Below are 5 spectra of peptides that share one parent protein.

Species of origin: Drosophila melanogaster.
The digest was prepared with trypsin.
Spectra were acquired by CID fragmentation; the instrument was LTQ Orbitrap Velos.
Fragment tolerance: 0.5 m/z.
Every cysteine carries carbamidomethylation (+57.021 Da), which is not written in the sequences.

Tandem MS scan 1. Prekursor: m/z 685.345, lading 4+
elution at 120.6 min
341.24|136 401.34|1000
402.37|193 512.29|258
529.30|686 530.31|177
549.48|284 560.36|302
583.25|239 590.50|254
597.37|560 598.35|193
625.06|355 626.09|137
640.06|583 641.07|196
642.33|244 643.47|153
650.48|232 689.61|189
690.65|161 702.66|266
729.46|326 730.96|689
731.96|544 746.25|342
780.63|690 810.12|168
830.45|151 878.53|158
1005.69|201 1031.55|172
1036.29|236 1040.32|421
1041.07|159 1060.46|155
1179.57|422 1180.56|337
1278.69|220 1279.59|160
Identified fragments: y3 +PER 401.34, y4 +Q 529.30, y5 +L 642.33, y6 +S 729.46, y7 +T 830.45, y9^2 +CE 560.36, y10^2 +E 625.06, y12^2 +VL 730.96, y13^2 +V 780.63, y18^2 1036.29, b6 597.37, b9 +APL 878.53, b12 +GDE 1179.57, b12^2 590.50, b13 +V 1278.69, b13^2 640.06, b14^2 +V 689.61, b15^2 +L 746.25, b19^2 1005.69, y4-NH3 512.29, b7-H2O 650.48, b20-H2O^2 1040.32, y3 iso1 402.37, y4 iso1 530.31, b6 iso1 598.35, b12 iso1 1180.56, b13 iso1 1279.59
Best candidate: APESLVAPLGDEVVLECETSLQPER (99%)

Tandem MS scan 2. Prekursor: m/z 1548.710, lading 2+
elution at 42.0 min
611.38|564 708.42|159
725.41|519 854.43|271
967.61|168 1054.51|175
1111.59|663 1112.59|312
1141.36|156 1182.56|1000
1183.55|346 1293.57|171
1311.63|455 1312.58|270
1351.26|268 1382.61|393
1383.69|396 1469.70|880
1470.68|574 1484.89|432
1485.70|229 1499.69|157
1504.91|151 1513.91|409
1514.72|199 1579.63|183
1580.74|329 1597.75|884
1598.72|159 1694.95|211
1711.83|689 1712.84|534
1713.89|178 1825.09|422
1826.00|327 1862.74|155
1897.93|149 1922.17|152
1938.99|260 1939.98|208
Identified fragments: y6 611.38, y7 +N 725.41, y8 +E 854.43, y9 +I 967.61, y10 +S 1054.51, y11 +G 1111.59, y12 +A 1182.56, y13 +E 1311.63, y14 +A 1382.61, y15 +S 1469.70, y16 +Q 1597.75, y17 +N 1711.83, y18 +L 1825.09, y19 +N 1938.99, y30^2 1484.89, b16 1499.69, y7-NH3 708.42, y13-H2O 1293.57, y16-NH3 1580.74, b13-NH3 or y22^2 1141.36, y11 iso1 1112.59, y12 iso1 1183.55, y13 iso1 1312.58, y14 iso1 1383.69, y15 iso1 1470.68, y16 iso1 1598.72, y17 iso1 1712.84, y18 iso1 1826.00, y19 iso1 1939.98
Best candidate: AGGSNGSNNGNNNNLNQSAEAGSIENPGKPGR (99%)

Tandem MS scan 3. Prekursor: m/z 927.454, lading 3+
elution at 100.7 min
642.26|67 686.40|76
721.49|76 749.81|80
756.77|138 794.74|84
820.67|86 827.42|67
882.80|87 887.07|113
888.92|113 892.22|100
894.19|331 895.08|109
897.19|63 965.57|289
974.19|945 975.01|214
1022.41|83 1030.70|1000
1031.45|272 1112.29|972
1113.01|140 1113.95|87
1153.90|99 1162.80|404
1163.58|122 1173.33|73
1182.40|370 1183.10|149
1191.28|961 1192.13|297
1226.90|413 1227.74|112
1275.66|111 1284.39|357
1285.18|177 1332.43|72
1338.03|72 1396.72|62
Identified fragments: y11^2 642.26, y12 +N 1396.72, y13^2 +D 756.77, y14^2 +Q 820.67, y15^2 +F 894.19, y16^2 +C 974.19, y17^2 +I 1030.70, y18^2 +Y 1112.29, y19^2 +T 1162.80, y20^2 +G 1191.28, y20^3 794.74, y21^2 +A 1226.90, y22^2 +D 1284.39, b7 721.49, b13^2 749.81, b16-H2O^2 897.19
Best candidate: VNDAGTYICFQDNGVRPALEHYIK (99%)

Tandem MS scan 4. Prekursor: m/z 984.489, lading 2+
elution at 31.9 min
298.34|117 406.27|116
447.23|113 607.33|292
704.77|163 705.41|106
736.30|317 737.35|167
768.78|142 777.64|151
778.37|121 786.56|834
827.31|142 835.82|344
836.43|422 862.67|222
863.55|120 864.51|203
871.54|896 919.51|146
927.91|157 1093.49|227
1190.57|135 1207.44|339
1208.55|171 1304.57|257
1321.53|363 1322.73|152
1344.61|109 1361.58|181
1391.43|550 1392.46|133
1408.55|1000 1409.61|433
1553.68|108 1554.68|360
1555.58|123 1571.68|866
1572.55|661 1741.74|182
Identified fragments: y4 406.27, y6 +SN 607.33, y7 +E 736.30, y8 +K 864.51, y10 +DN 1093.49, y11 +N 1207.44, y12 +N 1321.53, y13 +S 1408.55, y13^2 704.77, y14 +Y 1571.68, y14^2 786.56, y15^2 +V 835.82, y16 +A 1741.74, y16^2 871.54, y17^2 +L 927.91, b3 +ILA 298.34, b12 1361.58, y11-NH3 1190.57, y12-NH3 1304.57, y14-H2O 1553.68, b12-NH3 1344.61, y7 iso1 737.35, y11 iso1 1208.55, y12 iso1 1322.73, y13 iso1 1409.61, y14 iso1 1572.55
Best candidate: ILAVYSNNDNKESNTSAK (99%)

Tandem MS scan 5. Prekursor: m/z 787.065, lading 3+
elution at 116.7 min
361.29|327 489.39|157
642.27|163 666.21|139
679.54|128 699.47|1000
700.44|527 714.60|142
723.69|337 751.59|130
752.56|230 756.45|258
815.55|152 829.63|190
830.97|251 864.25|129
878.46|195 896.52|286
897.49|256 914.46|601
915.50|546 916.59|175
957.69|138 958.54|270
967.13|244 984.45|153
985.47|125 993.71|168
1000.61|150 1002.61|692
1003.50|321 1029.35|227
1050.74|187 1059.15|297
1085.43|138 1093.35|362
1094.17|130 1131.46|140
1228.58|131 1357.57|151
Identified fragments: y2 +WR 361.29, y3 +Q 489.39, y5 +PL 699.47, y7 +ES 915.50, y8 +S 1002.61, y11^2 +AQE 666.21, y12^2 +D 723.69, y14^2 +LV 829.63, y17^2 +STS 967.13, y19^2 +LA 1059.15, b8 815.55, b12 1228.58, b13^2 +E 679.54, b16^2 +SES 830.97, b20^2 1093.35, y18-H2O^2 993.71, b9-H2O 896.52, b9 or y16-H2O^2 914.46, y5 iso1 700.44, y7 iso1 916.59, y8 iso1 1003.50
Best candidate: LELASTSLVDAQESESPLQWR (99%)

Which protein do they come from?
Interference hedgehog (ihog, Q9VM64).

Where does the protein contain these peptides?
APESLVAPLGDEVVLECETSLQPER (58-82), LELASTSLVDAQESESPLQWR (148-168), VNDAGTYICFQDNGVRPALEHYIK (322-345), ILAVYSNNDNKESNTSAK (550-567), AGGSNGSNNGNNNNLNQSAEAGSIENPGKPGR (830-861).

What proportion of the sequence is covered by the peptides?
Coverage: 120 of 886 residues, 14%.